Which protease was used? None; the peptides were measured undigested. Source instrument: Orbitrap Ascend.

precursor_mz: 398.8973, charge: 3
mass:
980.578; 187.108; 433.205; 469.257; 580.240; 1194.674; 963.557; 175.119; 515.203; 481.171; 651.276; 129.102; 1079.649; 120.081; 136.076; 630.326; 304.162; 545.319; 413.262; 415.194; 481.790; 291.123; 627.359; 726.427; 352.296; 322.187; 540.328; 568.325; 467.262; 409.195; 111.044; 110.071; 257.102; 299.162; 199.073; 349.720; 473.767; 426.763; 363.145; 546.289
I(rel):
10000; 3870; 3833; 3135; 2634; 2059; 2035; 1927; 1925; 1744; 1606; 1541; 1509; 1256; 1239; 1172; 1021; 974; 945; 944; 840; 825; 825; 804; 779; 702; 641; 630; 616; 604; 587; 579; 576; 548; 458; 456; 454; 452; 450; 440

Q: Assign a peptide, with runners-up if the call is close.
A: DVQRKVFFR (confidence 0.99)

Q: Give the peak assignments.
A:
mz,ion
120.08,F immonium
175.12,y1+
187.11,a2+
322.19,y2+
413.26,internal-QRK
426.76,y6++
469.26,y3+
540.33,y8++
568.33,y4+
627.36,b5+
726.43,b6+
963.56,y7-NH3+
980.58,y7+
1079.65,y8+
1194.67,p+